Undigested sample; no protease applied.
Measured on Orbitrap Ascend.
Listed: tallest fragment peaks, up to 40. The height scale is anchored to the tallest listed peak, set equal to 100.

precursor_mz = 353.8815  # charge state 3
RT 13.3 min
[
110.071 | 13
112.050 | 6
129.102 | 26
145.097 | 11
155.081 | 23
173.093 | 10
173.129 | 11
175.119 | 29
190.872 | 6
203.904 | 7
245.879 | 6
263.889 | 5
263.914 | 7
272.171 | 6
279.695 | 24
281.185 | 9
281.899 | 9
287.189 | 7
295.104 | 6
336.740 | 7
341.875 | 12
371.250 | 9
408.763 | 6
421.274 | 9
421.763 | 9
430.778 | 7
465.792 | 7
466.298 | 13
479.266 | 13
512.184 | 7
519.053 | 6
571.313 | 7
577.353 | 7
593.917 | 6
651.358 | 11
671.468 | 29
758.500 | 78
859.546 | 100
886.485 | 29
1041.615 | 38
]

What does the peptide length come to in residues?
9 residues long.

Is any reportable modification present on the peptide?
No, nothing to report.

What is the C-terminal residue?
Arginine, i.e. R.

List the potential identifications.
  EATSIKRVR (very high, 99%)

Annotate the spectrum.
173.093: a2, 175.119: y1, 279.695: y4 2+, 287.189: y7 3+, 421.274: y7-H2O 2+, 421.763: y7-NH3 2+, 465.792: y8 2+, 671.468: y5, 758.500: y6, 859.546: y7